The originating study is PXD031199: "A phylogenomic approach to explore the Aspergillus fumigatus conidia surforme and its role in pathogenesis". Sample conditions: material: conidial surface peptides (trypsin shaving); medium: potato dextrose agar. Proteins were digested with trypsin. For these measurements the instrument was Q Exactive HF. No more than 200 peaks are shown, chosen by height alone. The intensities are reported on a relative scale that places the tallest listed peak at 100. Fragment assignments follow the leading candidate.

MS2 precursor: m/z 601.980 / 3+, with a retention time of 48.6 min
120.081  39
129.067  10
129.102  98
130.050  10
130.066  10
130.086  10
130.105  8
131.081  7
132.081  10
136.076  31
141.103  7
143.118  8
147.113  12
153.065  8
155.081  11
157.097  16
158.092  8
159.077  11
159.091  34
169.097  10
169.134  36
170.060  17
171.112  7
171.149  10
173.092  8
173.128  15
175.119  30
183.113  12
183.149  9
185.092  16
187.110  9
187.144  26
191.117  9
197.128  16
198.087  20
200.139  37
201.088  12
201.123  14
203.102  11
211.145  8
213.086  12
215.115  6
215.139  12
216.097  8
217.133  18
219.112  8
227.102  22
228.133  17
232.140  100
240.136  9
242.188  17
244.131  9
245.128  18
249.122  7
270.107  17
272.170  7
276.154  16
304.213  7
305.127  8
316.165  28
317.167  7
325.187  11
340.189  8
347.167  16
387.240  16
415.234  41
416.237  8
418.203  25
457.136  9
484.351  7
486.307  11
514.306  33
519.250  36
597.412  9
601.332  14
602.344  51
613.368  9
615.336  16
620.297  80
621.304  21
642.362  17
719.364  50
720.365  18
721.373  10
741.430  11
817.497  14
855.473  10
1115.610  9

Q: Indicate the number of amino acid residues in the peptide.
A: Peptide length = 18 residues.

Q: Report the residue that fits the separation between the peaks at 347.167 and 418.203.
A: They sit 71.036 apart, and that matches alanine (A) (residue mass 71.037).

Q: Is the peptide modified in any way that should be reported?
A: No modifications to list.

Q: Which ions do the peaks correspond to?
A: y1 at 175.119 | y2 at 232.140 | y3 at 347.167 | y4 at 418.203 | y5 at 519.250 | y6 at 620.297 | y7 at 719.364 | b2 at 197.128 | b4 at 415.234 | b5 at 514.306 | b6 at 613.368 | b8 at 741.430 | b9 at 855.473 | y1-NH3 at 158.092 | y2-NH3 at 215.115 | a2 at 169.134 | a4 at 387.240 | a5 at 486.307 | int(VGA) at 228.133 | int(PFA) at 316.165 | immonium F at 120.081 | int(PFA) isotope at 317.167 | b4 isotope at 416.237 | y6 isotope at 621.304 | y7 isotope at 720.365 | y7 2nd isotope at 721.373

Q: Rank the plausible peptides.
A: VPFAVVGANTEVTTADGR
P(correct): 99%

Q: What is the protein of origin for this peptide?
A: Cell division control protein 3 (ALT_3120, A0AAN4PFW4, Aspergillus lentulus), residues 351 to 368; number of other genes with the same peptide: 3.

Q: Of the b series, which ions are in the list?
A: b2, b4, b5, b6, b8 and b9.

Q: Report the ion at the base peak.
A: The peak at m/z 232.140 is y2: the last 2 residues (GR), charge 1+.